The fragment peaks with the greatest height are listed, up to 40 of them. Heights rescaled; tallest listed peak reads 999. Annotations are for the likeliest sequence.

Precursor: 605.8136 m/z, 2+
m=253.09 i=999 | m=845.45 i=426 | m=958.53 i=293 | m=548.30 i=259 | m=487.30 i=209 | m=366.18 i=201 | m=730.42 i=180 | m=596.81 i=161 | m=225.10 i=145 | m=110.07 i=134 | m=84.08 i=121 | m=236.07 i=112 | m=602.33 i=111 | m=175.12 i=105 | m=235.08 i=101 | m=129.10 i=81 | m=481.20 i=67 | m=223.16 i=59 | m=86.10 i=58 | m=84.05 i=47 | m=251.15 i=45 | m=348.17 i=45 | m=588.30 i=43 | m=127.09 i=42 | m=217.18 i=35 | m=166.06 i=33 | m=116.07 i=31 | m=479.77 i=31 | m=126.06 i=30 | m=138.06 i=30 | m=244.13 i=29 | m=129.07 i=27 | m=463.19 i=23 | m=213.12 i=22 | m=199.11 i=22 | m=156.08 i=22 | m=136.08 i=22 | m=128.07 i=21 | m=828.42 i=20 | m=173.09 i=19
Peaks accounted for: 253.09 -> b2; 845.45 -> y7; 958.53 -> y8; 548.30 -> y9++; 487.30 -> y4; 366.18 -> b3; 730.42 -> y6; 596.81 -> prec-H2O++; 225.10 -> a2; 110.07 -> H immonium; 84.08 -> K-NH3 immonium; 602.33 -> y5; 175.12 -> y1; 235.08 -> b2-H2O; 481.20 -> b4; 223.16 -> internal-HI-CO; 86.10 -> L/I immonium; 84.05 -> Q-NH3 immonium; 251.15 -> internal-HI; 348.17 -> b3-H2O; 479.77 -> y8++; 244.13 -> internal-DK; 463.19 -> b4-H2O; 828.42 -> y7-NH3
Top candidate: DHIDKDAQIR (0.99)
PTMs: none; Formula: C50H83N17O18; Theoretical neutral mass: 1209.6102 Da; Share of listed intensity explained: 87%; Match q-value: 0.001; Source protein: Uncharacterized protein (HERILL_LOCUS5467, A0A7R8ULW8); Measured neutral mass: 1209.613 Da; Residues the ladder does not order: A7-I9

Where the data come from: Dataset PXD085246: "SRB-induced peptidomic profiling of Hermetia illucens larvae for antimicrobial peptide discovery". Taxonomy: Hermetia illucens. Whole larvae collected 24 h after injection were ground in liquid nitrogen and lysed in 8 M urea with protease inhibitor, sonicated and centrifuged; peptides were collected by ultrafiltration and analysed by EASY-nLC 1200 nanoLC-MS/MS on a Q Exactive HF-X. Sample conditions: material: whole larvae; time: fifth-instar larvae, 24 h after challenge; treatment: untreated control; extract: 8 M urea lysate, ultrafiltration filtrate (peptides). Protease treatment was omitted before the peptides were measured. Mass spectrometer Q Exactive HF-X, fragmentation HCD.